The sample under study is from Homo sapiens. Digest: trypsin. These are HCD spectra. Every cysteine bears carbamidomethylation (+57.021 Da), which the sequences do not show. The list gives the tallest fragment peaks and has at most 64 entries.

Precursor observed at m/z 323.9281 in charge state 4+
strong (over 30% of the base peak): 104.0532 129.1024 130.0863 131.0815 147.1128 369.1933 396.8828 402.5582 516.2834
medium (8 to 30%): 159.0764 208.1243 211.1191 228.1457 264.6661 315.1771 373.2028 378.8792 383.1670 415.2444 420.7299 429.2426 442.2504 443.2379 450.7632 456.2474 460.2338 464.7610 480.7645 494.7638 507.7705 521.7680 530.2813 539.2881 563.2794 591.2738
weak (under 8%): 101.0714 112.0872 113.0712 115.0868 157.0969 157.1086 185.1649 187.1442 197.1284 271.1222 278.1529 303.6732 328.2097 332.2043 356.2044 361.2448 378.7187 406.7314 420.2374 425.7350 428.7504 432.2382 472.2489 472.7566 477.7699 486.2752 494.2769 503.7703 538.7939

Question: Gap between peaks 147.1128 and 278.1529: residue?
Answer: The gap comes to 131.0401. The residue that fits is methionine (M), residue mass 131.0405.

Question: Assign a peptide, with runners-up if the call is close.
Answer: SARQIMRTAMK, 99%

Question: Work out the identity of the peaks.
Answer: 147.1128: y1; 278.1529: y2; 303.6732: y5^2+; 369.1933: y6^2+; 425.7350: y7^2+; 378.8792: y9^3+; 402.5582: y10^3+; 159.0764: b2; 315.1771: b3; 443.2379: b4; 472.7566: b8^2+; 129.1024: y1-18; 130.0863: y1-17; 480.7645: y8-18^2+; 539.2881: b5-17; 131.0815: a2; 415.2444: a4; 228.1457: int AR; 356.2044: int ARQ; 460.2338: int MRTA; 101.0714: Q immonium; 104.0532: M immonium; 112.0872: R-17 immonium

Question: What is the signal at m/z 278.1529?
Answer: Identity of m/z 278.1529: y2 - the last 2 residues (MK), charge 1+.

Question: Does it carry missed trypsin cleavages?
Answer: Missed cleavages: 2; C-terminal to R3 and R7.